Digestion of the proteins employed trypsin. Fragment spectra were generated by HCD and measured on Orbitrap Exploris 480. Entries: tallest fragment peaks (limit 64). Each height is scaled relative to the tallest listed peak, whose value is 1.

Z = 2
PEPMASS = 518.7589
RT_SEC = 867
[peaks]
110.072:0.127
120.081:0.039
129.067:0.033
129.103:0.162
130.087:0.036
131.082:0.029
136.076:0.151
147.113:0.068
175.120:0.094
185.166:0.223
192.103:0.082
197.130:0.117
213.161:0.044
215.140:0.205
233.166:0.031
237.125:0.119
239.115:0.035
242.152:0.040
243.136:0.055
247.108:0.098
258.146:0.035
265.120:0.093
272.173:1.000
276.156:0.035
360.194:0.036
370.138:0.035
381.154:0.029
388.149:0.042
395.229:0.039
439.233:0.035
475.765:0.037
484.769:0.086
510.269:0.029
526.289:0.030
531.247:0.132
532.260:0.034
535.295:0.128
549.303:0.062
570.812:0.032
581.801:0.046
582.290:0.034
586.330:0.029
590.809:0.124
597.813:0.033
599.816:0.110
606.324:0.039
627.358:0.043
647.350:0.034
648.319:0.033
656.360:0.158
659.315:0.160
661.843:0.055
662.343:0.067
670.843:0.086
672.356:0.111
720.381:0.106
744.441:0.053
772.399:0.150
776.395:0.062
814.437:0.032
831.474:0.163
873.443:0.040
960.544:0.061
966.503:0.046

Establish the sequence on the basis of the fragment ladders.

The neutral mass is 1035.503 Da for the 2+ precursor at m/z 518.7589.

With water plus a proton (19.018) as the starting point, the y ladder from the C-terminus reads:
y1 175.120: +156.102 = R
y2 272.173: +97.053 = P
y 531.247: +259.074 = unidentified residues
y 659.315: +128.068 = Q
y 772.399: +113.084 = L/I
y 873.443: +101.044 = T
From the last y ion to the intact peptide (MH+): 163.07 = Y

The steps fix YTLQ<gap 259.074>PR, where a mass stands for residues that they leave open. Read L as L or I.

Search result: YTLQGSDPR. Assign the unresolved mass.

GSD accounts for the 259.074 gap (calc. 259.080).
Whole peptide: calculated 1035.499 Da, measured 1035.503.

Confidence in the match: 99%
Fragment annotation:
136.076	immonium Y
175.120	y1
237.125	a2
247.108	b2-H2O
265.120	b2
272.173	y2
360.194	b3-H2O
388.149	internal QGSD
531.247	y5
659.315	y6
772.399	y7
873.443	y8